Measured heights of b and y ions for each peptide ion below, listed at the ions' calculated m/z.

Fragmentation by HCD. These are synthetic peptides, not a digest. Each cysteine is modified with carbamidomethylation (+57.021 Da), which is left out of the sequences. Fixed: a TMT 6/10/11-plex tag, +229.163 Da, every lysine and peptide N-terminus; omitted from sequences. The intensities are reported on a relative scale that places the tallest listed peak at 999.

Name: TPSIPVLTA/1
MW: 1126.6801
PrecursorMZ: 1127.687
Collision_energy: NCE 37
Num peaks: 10
191.103 40 y2
304.187 40 y3
331.218 909 b1
428.271 20 b2
500.308 100 y5
515.303 999 b3
628.387 420 b4
725.440 40 b5
824.508 80 b6
937.592 20 b7

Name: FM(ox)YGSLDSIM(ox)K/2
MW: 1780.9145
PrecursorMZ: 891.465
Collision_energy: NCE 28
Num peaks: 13
376.276 726 y1
377.239 818 b1
523.311 272 y2
524.274 363 b2
636.395 91 y3
687.337 182 b3
723.427 999 y4
831.391 182 b5
838.454 272 y5
944.475 91 b6
1059.502 545 b7
1095.592 91 y8
1259.618 91 b9

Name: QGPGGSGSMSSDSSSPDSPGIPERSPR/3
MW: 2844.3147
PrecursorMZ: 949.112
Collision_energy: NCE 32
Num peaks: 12
258.156 100 y4^2
358.229 150 b1
371.204 50 y6^2
415.250 50 b2
504.783 100 y9^2
548.299 999 y10^2
741.400 50 y6
784.887 350 y15^2
1095.591 100 y10
1244.554 100 y26^2
1277.563 150 b12
1750.739 100 b17

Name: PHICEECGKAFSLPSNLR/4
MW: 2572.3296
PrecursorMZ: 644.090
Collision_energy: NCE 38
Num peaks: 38
175.119 140 y1
232.645 220 b2^2
288.203 40 y2
289.187 110 b3^2
293.669 160 y5^2
327.223 10 b1
369.202 250 b4^2
402.246 30 y3
433.723 210 b5^2
464.282 999 b2
489.278 120 y4
498.245 160 b6^2
523.935 210 b9^3
547.615 160 b10^3
577.366 310 b3
578.260 40 b7^2
586.331 669 y5
596.637 10 b11^3
606.771 20 b8^2
625.648 20 b12^3
681.409 40 y10^2
699.415 80 y6
709.919 200 y11^2
737.397 40 b4
785.400 40 b9^2
786.447 180 y7
789.935 240 y12^2
820.918 40 b10^2
854.456 120 y13^2
866.439 50 b5
894.452 20 b11^2
918.977 110 y14^2
933.515 70 y8
937.968 30 b12^2
994.510 20 b13^2
995.482 50 b6
998.993 110 y15^2
1004.552 60 y9

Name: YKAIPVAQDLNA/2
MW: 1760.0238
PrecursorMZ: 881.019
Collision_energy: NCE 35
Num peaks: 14
204.098 40 y2
565.871 320 b6^2
601.389 190 b7^2
665.418 150 b8^2
722.932 999 b9^2
779.474 150 b10^2
821.529 180 b3
827.426 30 y8
836.495 100 b11^2
934.613 170 b4
1031.665 10 b5
1130.734 40 b6
1201.771 30 b7
1444.856 20 b9

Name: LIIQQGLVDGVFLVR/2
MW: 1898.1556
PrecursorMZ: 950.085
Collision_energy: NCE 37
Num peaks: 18
175.119 270 y1
343.254 779 b1
456.338 639 b2
569.422 340 b3
690.430 999 y6
697.481 180 b4
805.457 80 y7
825.540 120 b5
882.561 140 b6
904.525 80 y8
995.645 110 b7
1074.631 170 y10
1094.714 60 b8
1202.689 140 y11
1209.740 170 b9
1330.748 200 y12
1443.832 290 y13
1556.916 220 y14

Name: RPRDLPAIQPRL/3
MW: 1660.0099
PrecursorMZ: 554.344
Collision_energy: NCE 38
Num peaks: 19
132.102 52 y1
320.216 482 b3^2
377.730 999 b4^2
385.256 121 y3
386.271 190 b1
397.748 103 y7^2
434.272 344 b5^2
513.314 138 y4
518.317 327 b7^2
574.859 241 b8^2
626.398 155 y5
638.380 310 y11^2
638.888 964 b9^2
687.414 155 b10^2
697.436 207 y6
754.452 207 b4
794.488 930 y7
907.572 723 y8
1022.599 190 y9

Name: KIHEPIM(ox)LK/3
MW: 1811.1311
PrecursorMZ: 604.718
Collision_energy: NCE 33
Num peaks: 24
294.218 30 b1^2
318.701 30 y3^2
350.760 60 b2^2
375.243 20 y4^2
376.276 160 y1
419.289 260 b3^2
423.770 160 y5^2
483.810 999 b4^2
488.291 20 y6^2
489.360 140 y2
532.337 100 b5^2
556.820 30 y7^2
587.428 50 b1
588.879 150 b6^2
636.395 120 y3
662.397 40 b7^2
700.512 30 b2
718.939 10 b8^2
749.479 20 y4
837.571 70 b3
846.532 190 y5
966.614 110 b4
975.575 30 y6
1112.634 10 y7

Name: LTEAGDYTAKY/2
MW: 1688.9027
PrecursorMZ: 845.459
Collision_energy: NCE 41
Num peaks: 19
343.254 599 b1
444.302 380 b2
539.339 350 y2
573.345 609 b3
610.376 260 y3
644.382 240 b4
701.403 140 b5
711.424 250 y4
754.922 30 b10^2
816.430 999 b6
874.487 230 y5
979.493 180 b7
989.514 50 y6
1046.536 80 y7
1080.541 140 b8
1117.573 80 y8
1151.578 70 b9
1246.615 30 y9
1347.663 60 y10

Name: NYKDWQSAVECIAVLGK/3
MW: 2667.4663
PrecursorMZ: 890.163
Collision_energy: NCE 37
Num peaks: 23
344.213 100 b1
376.276 340 y1
432.771 70 b3^2
433.297 979 y2
490.284 999 b4^2
507.276 80 b2
546.381 889 y3
583.324 170 b5^2
645.450 559 y4
647.353 490 b6^2
690.869 619 b7^2
716.487 759 y5
726.388 919 b8^2
775.922 599 b9^2
829.571 170 y6
840.443 629 b10^2
920.459 490 b11^2
977.001 140 b12^2
979.561 220 b4
989.602 150 y7
1012.519 250 b13^2
1118.644 140 y8
1217.713 70 y9

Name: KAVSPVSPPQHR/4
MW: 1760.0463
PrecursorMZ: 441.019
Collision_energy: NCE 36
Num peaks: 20
175.119 120 y1
269.148 40 y4^2
294.218 10 b1^2
312.178 50 y2
317.675 90 y5^2
329.736 80 b2^2
379.270 250 b3^2
422.786 999 b4^2
440.236 50 y3
471.313 40 b5^2
520.847 170 b6^2
537.289 500 y4
564.363 110 b7^2
587.428 20 b1
634.342 240 y5
658.465 10 b2
721.374 180 y6
757.534 20 b3
820.442 10 y7
844.566 40 b4

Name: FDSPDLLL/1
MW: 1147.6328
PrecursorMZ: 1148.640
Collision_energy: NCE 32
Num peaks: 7
492.266 10 b2
570.350 10 y5
579.298 999 b3
676.350 10 b4
791.377 380 b5
904.461 210 b6
1017.545 130 b7